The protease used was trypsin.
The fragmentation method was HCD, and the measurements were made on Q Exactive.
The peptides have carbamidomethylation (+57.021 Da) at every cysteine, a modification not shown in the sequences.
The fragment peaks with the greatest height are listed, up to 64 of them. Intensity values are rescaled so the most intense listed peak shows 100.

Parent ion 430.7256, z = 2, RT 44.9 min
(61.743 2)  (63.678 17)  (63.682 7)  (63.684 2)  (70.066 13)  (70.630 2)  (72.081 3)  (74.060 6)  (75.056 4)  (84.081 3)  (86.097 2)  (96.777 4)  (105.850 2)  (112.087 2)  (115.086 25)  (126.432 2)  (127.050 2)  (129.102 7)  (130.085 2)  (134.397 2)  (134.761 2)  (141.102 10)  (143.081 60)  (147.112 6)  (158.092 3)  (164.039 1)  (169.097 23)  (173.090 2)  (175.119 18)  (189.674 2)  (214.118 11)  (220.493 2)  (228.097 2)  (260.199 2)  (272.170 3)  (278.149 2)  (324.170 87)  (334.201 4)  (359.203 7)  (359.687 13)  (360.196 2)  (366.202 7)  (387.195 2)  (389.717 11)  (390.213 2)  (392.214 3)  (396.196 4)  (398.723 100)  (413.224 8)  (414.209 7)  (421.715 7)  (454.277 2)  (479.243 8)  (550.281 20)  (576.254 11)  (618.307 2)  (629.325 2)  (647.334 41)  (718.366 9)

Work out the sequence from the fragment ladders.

The precursor at m/z 430.7256, charge 2+, has a neutral mass of 859.437 Da.

Here is the y series, read from the C-terminus and starting from water plus a proton (19.018):
y1 147.112: +128.094 = K
y? 392.214: +245.102 = tentatively M + N, order unknown
y? 479.243: +87.029 = S
y? 550.281: +71.038 = A
y? 647.334: +97.053 = P
y? 718.366: +71.032 = A
Gap between the last y ion and the whole peptide (MH+): 142.08 = maybe A + A

b ladder from the N-terminus, baseline proton = 1.007:
b2 143.081: +142.074 = maybe A + A
b3 214.118: +71.037 = A

Result: [gap 142.074]APAS[gap 245.102]K, incomplete where a mass is shown.

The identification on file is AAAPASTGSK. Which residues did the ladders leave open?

142.074 = AA (calculated 142.074)
245.102 = TGS (calculated 245.101)
Its calculated mass is 859.440 Da, and the precursor gives 859.437.

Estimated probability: 99%
Peak labels: 324.170: y7^2+, 143.081: b2, 647.334: y7, 115.086: a2, 169.097: internal AP, 550.281: y6, 70.066: immonium P, 359.687: y8^2+, 214.118: b3, 141.102: internal AP-CO, 718.366: y8, 479.243: y5, 129.102: y1-H2O, 74.060: immonium T, 147.112: y1, 84.081: immonium K-NH3, 392.214: y4, 130.085: y1-NH3, 629.325: y7-H2O